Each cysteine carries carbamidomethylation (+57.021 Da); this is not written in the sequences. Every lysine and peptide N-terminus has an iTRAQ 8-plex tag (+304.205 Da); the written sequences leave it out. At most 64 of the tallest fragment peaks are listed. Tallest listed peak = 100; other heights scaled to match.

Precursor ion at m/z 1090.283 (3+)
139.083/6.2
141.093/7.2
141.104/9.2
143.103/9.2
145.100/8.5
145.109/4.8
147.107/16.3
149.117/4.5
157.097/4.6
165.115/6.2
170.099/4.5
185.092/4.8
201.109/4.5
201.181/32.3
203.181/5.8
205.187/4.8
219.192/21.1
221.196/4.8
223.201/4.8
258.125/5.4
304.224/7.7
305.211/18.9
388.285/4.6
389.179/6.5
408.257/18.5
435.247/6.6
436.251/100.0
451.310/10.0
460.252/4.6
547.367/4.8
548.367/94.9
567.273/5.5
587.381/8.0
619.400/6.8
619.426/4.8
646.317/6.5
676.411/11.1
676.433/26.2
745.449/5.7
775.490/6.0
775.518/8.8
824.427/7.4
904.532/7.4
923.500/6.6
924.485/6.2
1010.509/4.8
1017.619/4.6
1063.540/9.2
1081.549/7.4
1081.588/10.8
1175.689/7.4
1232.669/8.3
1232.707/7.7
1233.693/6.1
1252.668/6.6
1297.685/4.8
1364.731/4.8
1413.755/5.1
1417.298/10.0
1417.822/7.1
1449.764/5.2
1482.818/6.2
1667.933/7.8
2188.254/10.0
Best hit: MPSFGVSAPGKPSLEASLEVGAPK, 0.99
Molecular formula: C126[13C]21H242N35[15N]3O42S
Calculated monoisotopic mass: 3267.8305 Da
Bonds covered: 15 of 23
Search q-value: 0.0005
Source protein: AHNAK nucleoprotein 2 (Ahnak2, A0A7N9VR94)
Organism: Mus musculus
Order not shown by the fragments: P2-G5, P9-K11, P12-S13, L14-E15, A16-S17
Explained peaks:
436.251 b1+
548.367 y2+
676.433 y4+
305.211 intact tag
408.257 a1+
2188.254 y16+
1417.298 y23++
451.310 y1+
1063.540 b8-H2O+
587.381 internal PGK
1667.933 b11+
824.427 b5+
1175.689 y9+
904.532 y6+
1081.549 b8+
1417.822 y11+
619.400 y3+
923.500 b6+
389.179 internal PSFG
775.490 y5+
185.092 internal PS
1010.509 b7+
1017.619 y7+
157.097 internal GV

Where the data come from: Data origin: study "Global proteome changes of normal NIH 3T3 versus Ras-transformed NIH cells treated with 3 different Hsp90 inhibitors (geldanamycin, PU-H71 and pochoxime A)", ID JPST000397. Sampled organism(s): Mus musculus. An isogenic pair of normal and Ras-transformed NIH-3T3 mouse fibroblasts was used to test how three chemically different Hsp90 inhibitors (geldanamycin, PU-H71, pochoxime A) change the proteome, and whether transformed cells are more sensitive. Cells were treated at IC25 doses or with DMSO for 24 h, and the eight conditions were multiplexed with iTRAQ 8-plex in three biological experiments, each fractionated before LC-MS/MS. Digestion: trypsin. Measured on TripleTOF 5600.